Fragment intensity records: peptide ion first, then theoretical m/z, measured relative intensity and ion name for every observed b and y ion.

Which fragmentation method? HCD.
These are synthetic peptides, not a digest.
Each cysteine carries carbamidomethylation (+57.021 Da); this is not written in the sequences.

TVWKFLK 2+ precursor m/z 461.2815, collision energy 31
147.113; 13.9 y1 | 201.123; 24.7 b2 | 260.197; 5.3 y2 | 361.223; 11.0 y5^2+ | 387.203; 1.9 b3
388.229; 0.9 b6^2+ | 407.265; 31.5 y3 | 410.758; 9.1 y6^2+ | 515.298; 1.1 b4 | 535.360; 16.6 y4
662.366; 4.0 b5 | 721.440; 100.0 y5 | 775.450; 1.8 b6 | 820.508; 4.3 y6

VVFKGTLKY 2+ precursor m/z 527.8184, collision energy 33
182.081; 39.1 y1 | 199.144; 60.4 b2 | 310.176; 30.0 y2 | 346.213; 5.2 b3 | 355.216; 5.0 y6^2+
423.260; 3.5 y3 | 428.750; 28.5 y7^2+ | 437.281; 1.9 b8^2+ | 474.307; 1.8 b4 | 478.284; 21.5 y8^2+
524.308; 3.0 y4 | 531.329; 3.1 b5 | 581.329; 37.5 y5 | 632.377; 11.8 b6 | 709.424; 35.0 y6
745.461; 21.5 b7 | 856.493; 100.0 y7 | 873.556; 4.7 b8 | 955.561; 17.0 y8

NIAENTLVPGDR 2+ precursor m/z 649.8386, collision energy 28
175.119; 12.8 y1 | 228.134; 36.3 b2 | 299.171; 19.5 b3 | 347.167; 2.7 y3 | 428.214; 6.5 b4
444.220; 100.0 y4 | 542.257; 4.1 b5 | 543.289; 28.0 y5 | 656.373; 19.8 y6 | 756.389; 8.3 b7
757.420; 14.5 y7 | 855.457; 9.4 b8 | 871.463; 26.0 y8 | 1000.506; 21.4 y9 | 1071.543; 52.1 y10

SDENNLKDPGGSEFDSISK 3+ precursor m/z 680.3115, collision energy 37
147.113; 28.1 y1 | 203.066; 79.5 b2 | 234.145; 100.0 y2 | 332.109; 21.9 b3 | 347.229; 19.2 y3
348.682; 3.3 y6^2+ | 434.261; 52.1 y4 | 446.152; 5.5 b4 | 549.288; 42.9 y5 | 560.195; 10.7 b5
562.267; 30.2 y11^2+ | 673.279; 16.2 b6 | 683.828; 9.2 y13^2+ | 696.356; 73.0 y6 | 740.370; 4.3 y14^2+
825.399; 25.4 y7 | 912.431; 15.0 y8 | 916.401; 27.4 b8 | 969.452; 23.9 y9 | 976.448; 2.3 y18^2+
1026.474; 30.0 y10 | 1123.527; 62.2 y11 | 1238.554; 14.1 y12 | 1366.649; 3.9 y13

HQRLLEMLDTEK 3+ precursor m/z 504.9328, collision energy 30
147.113; 40.4 y1 | 211.617; 2.9 b3^2+ | 266.125; 2.1 b2 | 268.159; 2.9 b4^2+ | 276.155; 6.9 y2
324.701; 8.9 b5^2+ | 377.203; 30.1 y3 | 389.222; 28.6 b6^2+ | 454.742; 27.6 b7^2+ | 492.230; 10.5 y4
511.284; 16.3 b8^2+ | 568.798; 100.0 b9^2+ | 605.314; 13.7 y5 | 624.337; 10.1 y10^2+ | 648.394; 2.8 b5
683.843; 12.9 b11^2+ | 688.366; 51.9 y11^2+ | 736.355; 11.3 y6 | 777.437; 37.4 b6 | 865.397; 6.7 y7
908.477; 12.5 b7 | 1136.588; 5.5 b9

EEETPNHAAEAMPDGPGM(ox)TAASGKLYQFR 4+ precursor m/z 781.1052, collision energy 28
175.119; 4.6 y1 | 259.092; 8.8 b2 | 322.187; 2.3 y2 | 388.135; 2.4 b3 | 450.246; 2.5 y3
456.259; 0.9 y7^2+ | 489.183; 1.2 b4 | 490.209; 1.7 b9^2+ | 499.775; 1.7 y8^2+ | 514.929; 5.3 y14^3+
533.936; 3.0 y15^3+ | 554.731; 6.4 b10^2+ | 570.812; 1.7 y10^2+ | 590.249; 11.2 b11^2+ | 604.630; 44.7 y17^3+
613.309; 7.7 y4 | 621.336; 2.1 y11^2+ | 648.310; 4.1 y18^3+ | 655.770; 1.5 b12^2+ | 694.853; 2.1 y12^2+
723.364; 3.6 y13^2+ | 726.393; 6.9 y5 | 771.890; 15.3 y14^2+ | 800.401; 42.0 y15^2+ | 808.047; 1.1 y23^3+
837.337; 1.3 b7 | 854.488; 1.1 y6 | 857.914; 15.2 y16^2+ | 878.413; 2.9 y25^3+ | 891.392; 1.4 b26^3+
906.441; 100.0 y17^2+ | 911.510; 5.4 y7 | 912.095; 1.6 y26^3+ | 955.109; 1.0 y27^3+ | 971.961; 4.5 y18^2+
979.412; 3.2 b9 | 998.542; 7.7 y8 | 1007.480; 2.0 y19^2+ | 1069.579; 7.9 y9 | 1072.001; 1.3 y20^2+
1107.520; 2.0 y21^2+ | 1108.454; 5.0 b10 | 1140.616; 4.5 y10 | 1179.491; 26.0 b11 | 1241.664; 5.5 y11
1310.532; 14.6 b12

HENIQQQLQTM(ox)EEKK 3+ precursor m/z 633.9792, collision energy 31
147.113; 9.9 y1 | 247.622; 1.9 b4^2+ | 267.109; 24.3 b2 | 275.208; 15.2 y2 | 311.651; 31.2 b5^2+
375.680; 37.7 b6^2+ | 381.152; 24.7 b3 | 391.192; 6.5 y6^2+ | 404.250; 6.8 y3 | 439.709; 27.6 b7^2+
455.221; 3.9 y7^2+ | 494.236; 77.2 b4 | 496.251; 11.3 b8^2+ | 511.763; 7.5 y8^2+ | 533.293; 7.5 y4
575.792; 1.3 y9^2+ | 610.805; 1.8 b10^2+ | 622.294; 100.0 b5 | 639.822; 1.2 y10^2+ | 680.328; 11.3 y5
703.851; 2.2 y11^2+ | 750.353; 40.5 b6 | 760.393; 1.7 y12^2+ | 781.376; 47.3 y6 | 817.414; 9.5 y13^2+
878.411; 47.1 b7 | 881.936; 6.9 y14^2+ | 909.435; 48.8 y7 | 991.496; 14.8 b8 | 1022.519; 38.1 y8
1119.554; 5.6 b9 | 1150.577; 9.4 y9 | 1278.636; 6.5 y10